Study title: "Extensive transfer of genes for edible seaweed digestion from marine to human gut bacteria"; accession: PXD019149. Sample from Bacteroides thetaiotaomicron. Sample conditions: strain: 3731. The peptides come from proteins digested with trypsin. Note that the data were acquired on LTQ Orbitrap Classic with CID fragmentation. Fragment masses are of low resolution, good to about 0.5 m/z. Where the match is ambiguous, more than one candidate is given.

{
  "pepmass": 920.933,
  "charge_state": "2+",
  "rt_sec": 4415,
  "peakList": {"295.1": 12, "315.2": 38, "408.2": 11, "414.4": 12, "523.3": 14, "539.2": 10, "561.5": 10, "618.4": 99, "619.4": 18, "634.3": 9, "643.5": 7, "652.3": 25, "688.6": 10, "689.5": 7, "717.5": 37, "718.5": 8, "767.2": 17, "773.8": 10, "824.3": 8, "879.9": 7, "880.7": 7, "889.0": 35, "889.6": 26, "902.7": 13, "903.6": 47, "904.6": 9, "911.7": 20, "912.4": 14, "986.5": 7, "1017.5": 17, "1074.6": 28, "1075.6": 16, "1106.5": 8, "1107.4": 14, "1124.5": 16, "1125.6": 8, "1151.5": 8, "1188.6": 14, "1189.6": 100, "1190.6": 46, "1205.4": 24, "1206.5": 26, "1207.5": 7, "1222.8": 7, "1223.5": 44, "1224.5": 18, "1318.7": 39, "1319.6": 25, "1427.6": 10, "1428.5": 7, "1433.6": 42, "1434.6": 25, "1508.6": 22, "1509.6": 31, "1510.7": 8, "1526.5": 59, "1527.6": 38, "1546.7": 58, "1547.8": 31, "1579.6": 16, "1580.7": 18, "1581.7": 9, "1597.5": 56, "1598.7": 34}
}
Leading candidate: FM[Oxidation]IDEN[Deamidated]GNWVGFVAPK (99%)
Chemical formula: C85H121N19O25S
Monoisotopic mass: 1839.8502 Da
Share of listed intensity explained: 73%
Backbone bonds with an ion: 12 of 15
Observed mass: 1839.851 Da
Interpreted peaks:
ion	m/z
b2	295.1
y3	315.2
b3	408.2
y4	414.4
b4	523.3
y5	561.5
y6	618.4
y6 M+1	619.4
b5-H2O	634.3
b5	652.3
y7	717.5
y7 M+1	718.5
b6	767.2
b7	824.3
y8	903.6
y8 M+1	904.6
y9	1017.5
y10	1074.6
y10 M+1	1075.6
b9-H2O	1106.5
b9-NH3	1107.4
b9	1124.5
b9 M+1	1125.6
y11	1189.6
y11 M+1	1190.6
b10-NH3	1206.5
b10-NH3 M+1	1207.5
b10	1223.5
b10 M+1	1224.5
y12	1318.7
y12 M+1	1319.6
b12	1427.6
b12 M+1	1428.5
y13	1433.6
y13 M+1	1434.6
b13	1526.5
b13 M+1	1527.6
y14	1546.7
y14 M+1	1547.8
b14-NH3	1580.7
b14-NH3 M+1	1581.7